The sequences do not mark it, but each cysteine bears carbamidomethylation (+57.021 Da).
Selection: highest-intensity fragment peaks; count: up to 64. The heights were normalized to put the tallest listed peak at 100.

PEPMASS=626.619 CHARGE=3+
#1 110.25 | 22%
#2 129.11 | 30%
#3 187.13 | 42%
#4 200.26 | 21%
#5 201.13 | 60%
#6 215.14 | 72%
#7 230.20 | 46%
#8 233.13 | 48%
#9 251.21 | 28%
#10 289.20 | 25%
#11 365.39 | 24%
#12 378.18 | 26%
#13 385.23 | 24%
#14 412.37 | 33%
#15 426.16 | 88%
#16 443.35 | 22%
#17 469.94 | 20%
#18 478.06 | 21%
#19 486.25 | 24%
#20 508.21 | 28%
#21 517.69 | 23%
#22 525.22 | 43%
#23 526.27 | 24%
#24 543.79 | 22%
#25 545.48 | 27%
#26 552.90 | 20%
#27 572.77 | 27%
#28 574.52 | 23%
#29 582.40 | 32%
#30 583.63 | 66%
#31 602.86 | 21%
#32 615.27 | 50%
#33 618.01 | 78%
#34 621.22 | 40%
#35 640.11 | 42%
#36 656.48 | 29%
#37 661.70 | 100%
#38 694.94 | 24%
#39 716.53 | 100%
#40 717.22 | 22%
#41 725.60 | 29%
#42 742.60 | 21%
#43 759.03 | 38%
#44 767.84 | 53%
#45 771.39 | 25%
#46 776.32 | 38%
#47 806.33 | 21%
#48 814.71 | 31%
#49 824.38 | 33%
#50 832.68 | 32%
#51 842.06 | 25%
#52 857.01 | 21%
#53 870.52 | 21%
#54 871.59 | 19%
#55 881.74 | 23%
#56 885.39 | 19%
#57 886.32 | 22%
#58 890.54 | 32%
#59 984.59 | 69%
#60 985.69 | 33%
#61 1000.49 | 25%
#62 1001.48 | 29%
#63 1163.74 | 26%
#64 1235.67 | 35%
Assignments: 289.20 y2, 426.16 y3, 525.22 y4, 656.48 y5, 771.39 y6, 885.39 y7, 443.35 y7²⁺, 1000.49 y8, 582.40 y9²⁺, 618.01 y10²⁺, 412.37 y10³⁺, 661.70 y11²⁺, 725.60 y12²⁺, 776.32 y13²⁺, 517.69 y13³⁺, 832.68 y14²⁺, 215.14 b2, 508.21 y4-NH3, 545.48 b10-H2O²⁺, 602.86 b11-H2O²⁺, 187.13 a2, 110.25 immonium H
Candidates, best first:
  VDLTQSAYDNDMVHNR (99%)
Formula: C77H120N24O29S | Calculated mass: 1876.8374 Da | Share of listed intensity explained: 38% | Bond coverage: 13 of 15 | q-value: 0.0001

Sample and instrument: The specimen is from Methylorubrum extorquens PA1. Sample details: strain: PA1; material: bacterial cells; setting: in planta (Arabidopsis thaliana phyllosphere). Proteins were cut into peptides with trypsin. The peptide ions were fragmented by HCD; the mass spectrometer was Orbitrap Fusion. The fragment scans are low resolution (about ±0.5 m/z).